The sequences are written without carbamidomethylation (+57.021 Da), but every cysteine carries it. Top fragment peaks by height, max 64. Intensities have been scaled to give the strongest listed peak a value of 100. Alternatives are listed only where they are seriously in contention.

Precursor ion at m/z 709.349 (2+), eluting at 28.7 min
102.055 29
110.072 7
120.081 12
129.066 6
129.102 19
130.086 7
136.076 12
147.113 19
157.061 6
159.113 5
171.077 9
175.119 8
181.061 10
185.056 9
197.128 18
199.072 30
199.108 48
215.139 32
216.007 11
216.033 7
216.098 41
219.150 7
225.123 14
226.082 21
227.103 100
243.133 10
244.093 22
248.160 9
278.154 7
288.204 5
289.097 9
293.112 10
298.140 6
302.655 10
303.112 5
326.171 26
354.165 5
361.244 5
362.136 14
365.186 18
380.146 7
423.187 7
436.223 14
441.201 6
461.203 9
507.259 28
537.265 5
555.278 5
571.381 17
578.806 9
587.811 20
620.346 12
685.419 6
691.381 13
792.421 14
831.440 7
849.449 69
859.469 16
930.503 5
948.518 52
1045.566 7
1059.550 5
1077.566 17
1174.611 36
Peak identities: 147.11 (y1 +K); 278.15 (y2 +M); 365.19 (y3 +S); 436.22 (y4 +A); 507.26 (y5 +A); 620.35 (y6 +I); 691.38 (y7 +A); 792.42 (y8 +T); 849.45 (y9 +G); 948.52 (y10 +V); 1077.57 (y11 +E); 1174.61 (y12 +P); 587.81 (y12 2+); 244.09 (b2 +NE); 129.10 (y1-H2O); 130.09 (y1-NH3); 831.44 (y9-H2O); 930.50 (y10-H2O); 1059.55 (y11-H2O); 578.81 (y12-H2O 2+); 226.08 (b2-H2O); 216.10 (a2); 199.11 (internal EP-CO); 227.10 (internal EP); 326.17 (internal PEV); 555.28 (internal PEVGTA); 102.06 (immonium E)
Assignment: NEPEVGTAIAASMK 0.90
Modified residues: none
Matched intensity: 64%
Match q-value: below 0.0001
Measured neutral mass: 1416.683 Da

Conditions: The analysed material came from Echinococcus multilocularis. Recorded for this sample: material: metacestode vesicle tissue; method: nanoLC C18, Q Exactive, data-dependent label-free. For digestion, trypsin was used. These are HCD spectra.